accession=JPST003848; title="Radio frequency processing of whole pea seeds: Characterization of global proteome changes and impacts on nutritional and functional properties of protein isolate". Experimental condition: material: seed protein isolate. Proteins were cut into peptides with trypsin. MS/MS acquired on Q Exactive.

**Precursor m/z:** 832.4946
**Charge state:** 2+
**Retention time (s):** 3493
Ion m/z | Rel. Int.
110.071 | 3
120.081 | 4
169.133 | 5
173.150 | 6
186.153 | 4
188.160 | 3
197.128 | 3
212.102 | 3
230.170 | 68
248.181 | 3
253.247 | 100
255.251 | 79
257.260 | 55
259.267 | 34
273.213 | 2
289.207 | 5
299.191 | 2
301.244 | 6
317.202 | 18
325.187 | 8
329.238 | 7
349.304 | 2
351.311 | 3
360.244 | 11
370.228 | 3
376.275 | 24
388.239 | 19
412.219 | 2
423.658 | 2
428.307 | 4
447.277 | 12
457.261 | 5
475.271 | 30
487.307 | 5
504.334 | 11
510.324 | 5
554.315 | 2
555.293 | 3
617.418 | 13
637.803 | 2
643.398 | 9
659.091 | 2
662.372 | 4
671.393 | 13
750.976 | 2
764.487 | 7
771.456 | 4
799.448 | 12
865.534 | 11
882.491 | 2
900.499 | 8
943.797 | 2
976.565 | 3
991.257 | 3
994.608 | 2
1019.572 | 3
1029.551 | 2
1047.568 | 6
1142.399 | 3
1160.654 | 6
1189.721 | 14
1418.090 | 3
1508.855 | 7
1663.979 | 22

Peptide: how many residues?
Number of residues: 11.

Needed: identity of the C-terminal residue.
K, that is, lysine.

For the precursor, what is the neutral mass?
With 1.00728 as the proton mass, (m/z − 1.00728) × 2 = 1662.975 Da.

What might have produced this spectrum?
[+229.1629]-SASPVQTFLQK[+229.1629]
Conf.: secure, 99%

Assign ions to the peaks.
120.081: imm. F; 230.170: tag ion; 289.207: a1; 317.202: b1; 325.187: internal-PVQ; 360.244: a2; 370.228: b2-H2O; 376.275: y1; 388.239: b2; 412.219: internal-SPVQ; 447.277: a3; 457.261: b3-H2O; 475.271: b3; 487.307: y2-NH3; 504.334: y2; 554.315: b4-H2O; 617.418: y3; 643.398: a5; 671.393: b5; 764.487: y4; 771.456: a6; 799.448: b6; 865.534: y5; 882.491: b7-H2O; 900.499: b7; 976.565: y6-NH3; 1019.572: a8; 1029.551: b8-H2O; 1047.568: b8; 1160.654: b9; 1189.721: y8; 1663.979: parent